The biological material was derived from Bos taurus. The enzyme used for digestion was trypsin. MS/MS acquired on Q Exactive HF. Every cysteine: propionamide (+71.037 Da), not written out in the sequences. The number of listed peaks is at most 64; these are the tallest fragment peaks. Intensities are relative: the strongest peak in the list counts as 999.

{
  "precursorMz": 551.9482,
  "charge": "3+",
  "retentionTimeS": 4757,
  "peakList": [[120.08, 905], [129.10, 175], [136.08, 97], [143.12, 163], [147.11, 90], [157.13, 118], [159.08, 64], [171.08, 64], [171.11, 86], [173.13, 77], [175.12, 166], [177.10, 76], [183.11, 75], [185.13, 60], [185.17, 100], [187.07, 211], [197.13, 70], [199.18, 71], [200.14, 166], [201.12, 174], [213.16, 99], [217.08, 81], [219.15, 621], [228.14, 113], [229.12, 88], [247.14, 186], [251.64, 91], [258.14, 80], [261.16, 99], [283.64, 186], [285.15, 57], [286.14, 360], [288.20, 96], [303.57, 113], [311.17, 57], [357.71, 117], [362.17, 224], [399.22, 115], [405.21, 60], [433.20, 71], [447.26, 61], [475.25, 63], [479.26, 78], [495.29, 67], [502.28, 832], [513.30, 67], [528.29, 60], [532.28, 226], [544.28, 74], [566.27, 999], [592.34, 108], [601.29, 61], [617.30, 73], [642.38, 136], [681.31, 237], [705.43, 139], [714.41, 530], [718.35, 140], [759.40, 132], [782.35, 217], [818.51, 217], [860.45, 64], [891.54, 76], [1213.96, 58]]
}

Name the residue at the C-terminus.
R = arginine.

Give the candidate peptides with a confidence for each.
1. FVDIGINLTDPM[Oxidation]FR: 99%

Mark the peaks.
120.08 immonium F; 175.12 y1+; 219.15 a2+; 247.14 b2+; 251.64 y4-CH4SO++; 283.64 y4++; 285.15 internal GIN; 362.17 b3+; 447.26 a4+; 475.25 b4+; 502.28 y4-CH4SO+; 532.28 b5+; 566.27 y4+; 617.30 y5-CH4SO+; 681.31 y5+; 718.35 y6-CH4SO+; 759.40 b7+; 782.35 y6+
Further peaks fit a co-eluting peptide: DAVLLLFANK, 2+, precursor 552.33. Ions: 147.11 y1+; 187.07 b2+; 261.16 y2+; 286.14 b3+; 399.22 b4+; 479.26 y4+; 592.34 y5+; 705.43 y6+; 818.51 y7+